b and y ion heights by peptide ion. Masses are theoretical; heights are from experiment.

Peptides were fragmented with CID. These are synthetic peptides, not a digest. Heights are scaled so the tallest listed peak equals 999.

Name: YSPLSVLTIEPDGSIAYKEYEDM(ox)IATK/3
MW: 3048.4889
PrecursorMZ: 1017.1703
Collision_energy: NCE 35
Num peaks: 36
461.239 27 b(4)
548.271 27 b(5)
579.317 54 y(5)
622.297 13 y(10)²⁺
647.340 67 b(6)
694.344 27 y(6)
703.829 27 y(11)²⁺
739.348 13 y(12)²⁺
760.424 135 b(7)
795.890 27 y(13)²⁺
823.387 27 y(7)
861.472 54 b(8)
867.916 108 y(15)²⁺
925.430 81 y(16)²⁺
968.009 27 b(18)²⁺
974.556 661 b(9)
986.450 81 y(8)
1032.530 27 b(19)²⁺
1038.478 621 y(18)²⁺
1095.020 553 y(19)²⁺
1103.598 54 b(10)
1114.062 27 b(20)²⁺
1115.493 40 y(9)
1145.543 864 y(20)²⁺
1200.651 13 b(11)
1202.085 999 y(21)²⁺
1236.097 27 b(22)²⁺
1243.588 40 y(10)
1251.620 270 y(22)²⁺
1295.136 337 y(23)²⁺
1351.678 40 y(24)²⁺
1366.157 13 b(24)²⁺
1400.204 81 y(25)²⁺
1401.675 67 b(25)²⁺
1452.199 27 b(26)²⁺
1477.688 13 y(12)

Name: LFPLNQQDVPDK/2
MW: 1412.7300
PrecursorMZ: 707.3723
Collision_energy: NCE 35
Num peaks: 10
261.160 20 b(2)
359.193 130 y(3)
458.261 40 y(4)
577.296 999 y(10)²⁺
650.830 20 y(11)²⁺
943.448 30 y(8)
956.484 20 b(8)
1055.552 120 b(9)
1056.532 50 y(9)
1153.585 110 y(10)

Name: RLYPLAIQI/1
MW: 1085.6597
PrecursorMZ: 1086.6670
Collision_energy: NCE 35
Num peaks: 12
373.245 50 y(3)
433.256 170 b(3)
444.282 20 y(4)
530.309 160 b(4)
557.366 20 y(5)
643.393 150 b(5)
654.419 330 y(6)
714.430 370 b(6)
817.482 300 y(7)
827.514 519 b(7)
930.566 30 y(8)
955.572 999 b(8)

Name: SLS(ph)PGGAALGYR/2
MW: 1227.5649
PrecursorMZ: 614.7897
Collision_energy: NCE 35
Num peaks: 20
175.119 10 y(1)
201.123 240 b(2)
338.182 70 y(2)
354.195 10 y(7)²⁺
368.122 320 b(3)
395.204 440 y(3)
431.233 210 y(9)²⁺
508.288 230 y(4)
514.732 669 y(10)²⁺
522.196 70 b(5)
571.274 50 y(11)²⁺
579.217 390 b(6)
650.255 140 b(7)
707.383 240 y(7)
721.292 20 b(8)
764.405 120 y(8)
834.376 20 b(9)
861.458 999 y(9)
1028.456 210 y(10)
1054.460 40 b(11)